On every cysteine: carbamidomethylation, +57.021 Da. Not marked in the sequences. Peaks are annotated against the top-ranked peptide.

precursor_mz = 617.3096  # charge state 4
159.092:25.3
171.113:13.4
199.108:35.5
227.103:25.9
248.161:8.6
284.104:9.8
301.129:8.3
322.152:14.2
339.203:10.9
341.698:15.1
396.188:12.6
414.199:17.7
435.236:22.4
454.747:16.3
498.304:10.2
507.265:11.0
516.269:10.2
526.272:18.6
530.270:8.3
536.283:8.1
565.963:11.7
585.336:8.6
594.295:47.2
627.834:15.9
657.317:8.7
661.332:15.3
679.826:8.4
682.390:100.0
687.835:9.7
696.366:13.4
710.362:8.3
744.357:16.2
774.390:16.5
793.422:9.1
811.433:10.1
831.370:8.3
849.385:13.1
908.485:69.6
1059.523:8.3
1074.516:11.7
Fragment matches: 248.161 y2 +TK | 498.304 y4 +HI | 585.336 y5 +S | 682.390 y6 +P | 341.698 y6²⁺ | 811.433 y7 +E | 908.485 y8 +P | 454.747 y8²⁺ | 199.108 b2 +TP | 414.199 b4 +SQ | 849.385 b8 | 1059.523 b10 +PI | 530.270 b10²⁺ | 594.295 b11²⁺ +Q | 744.357 b13²⁺ +WN | 793.422 y7-H2O | 396.188 b4-H2O | 831.370 b8-H2O | 171.113 a2 | 227.103 internal PE | 301.129 internal WN | 322.152 internal SHP | 339.203 internal PIQ | 435.236 internal SHPI | 536.283 internal PSHIT | 661.332 internal PEPSHI | 710.362 internal PIQWNA | 159.092 imm(W)
Plausible peptides:
* TPSQPNSHPIQWNAPEPSHITK [99%]
Modifications: none; Molecular formula: C109H164N32O34; Calculated mass: 2465.2088 Da; Mass error: +0.2 ppm; Matched intensity: 80%; Backbone bonds with an ion: 12 of 21; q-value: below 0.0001; Protein match: Fibronectin (Fn1, P11276); Precursor neutral mass: 2465.209 Da; Order not shown by the fragments: T1-P2, S3-Q4, P5-H8, P9-I10, W12-N13, H19-I20, T21-K22

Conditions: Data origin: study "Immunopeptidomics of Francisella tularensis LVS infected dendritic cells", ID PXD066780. Enzyme field: none; sample not digested. Recorded on Q Exactive.